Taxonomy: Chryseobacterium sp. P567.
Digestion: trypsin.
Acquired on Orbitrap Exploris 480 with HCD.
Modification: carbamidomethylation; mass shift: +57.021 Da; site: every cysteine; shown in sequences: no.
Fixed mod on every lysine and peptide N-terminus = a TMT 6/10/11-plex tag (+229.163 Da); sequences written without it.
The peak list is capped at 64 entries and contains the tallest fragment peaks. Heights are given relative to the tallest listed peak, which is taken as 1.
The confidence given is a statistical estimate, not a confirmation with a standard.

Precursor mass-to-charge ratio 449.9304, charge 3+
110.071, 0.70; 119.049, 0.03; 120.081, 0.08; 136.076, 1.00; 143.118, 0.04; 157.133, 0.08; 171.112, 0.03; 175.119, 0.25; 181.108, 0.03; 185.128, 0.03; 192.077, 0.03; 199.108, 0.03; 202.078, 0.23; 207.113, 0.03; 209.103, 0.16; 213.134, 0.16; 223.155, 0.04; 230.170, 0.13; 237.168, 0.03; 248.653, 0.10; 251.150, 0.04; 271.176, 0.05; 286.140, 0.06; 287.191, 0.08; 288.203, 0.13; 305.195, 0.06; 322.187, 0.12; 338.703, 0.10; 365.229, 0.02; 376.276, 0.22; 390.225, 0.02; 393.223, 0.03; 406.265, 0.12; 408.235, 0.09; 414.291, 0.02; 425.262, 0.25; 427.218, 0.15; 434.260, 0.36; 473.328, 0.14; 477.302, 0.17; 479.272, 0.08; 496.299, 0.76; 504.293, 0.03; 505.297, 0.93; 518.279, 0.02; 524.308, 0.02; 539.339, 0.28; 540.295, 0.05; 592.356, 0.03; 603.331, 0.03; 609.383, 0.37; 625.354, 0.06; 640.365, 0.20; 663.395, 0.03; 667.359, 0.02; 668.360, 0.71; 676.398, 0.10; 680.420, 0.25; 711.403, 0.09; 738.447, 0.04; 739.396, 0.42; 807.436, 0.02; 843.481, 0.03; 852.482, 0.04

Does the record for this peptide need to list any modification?
Modifications to report: none.

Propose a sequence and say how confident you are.
* GFAYAIAHIR | 99%

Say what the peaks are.
imm H 110.071 | imm F 120.081 | imm Y 136.076 | int. AI-CO 157.133 | y1 175.119 | int. AH-CO 181.108 | int. AI 185.128 | int. AH 209.103 | y3^2 213.134 | int. HI-CO 223.155 | intact tag 230.170 | y4^2 248.653 | int. HI 251.150 | y2-NH3 271.176 | b1 287.191 | y2 288.203 | y5^2 305.195 | int. IAH 322.187 | int. AIAH 393.223 | a2 406.265 | y3-NH3 408.235 | y3 425.262 | b2 434.260 | a3 477.302 | y4-NH3 479.272 | y4 496.299 | b3 505.297 | y5-NH3 592.356 | y5 609.383 | a4 640.365 | y6-NH3 663.395 | b4 668.360 | y6 680.420 | a5 711.403 | b5 739.396 | y7 843.481 | b6 852.482

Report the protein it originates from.
Proline-specific endopeptidase (AOB46_03455, A0A0N0ZY24, Chryseobacterium indologenes), residues 501 to 510.

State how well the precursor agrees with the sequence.
Calculated m/z: 449.9293; error: +2.4 ppm.

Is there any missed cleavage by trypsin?
No missed cleavages.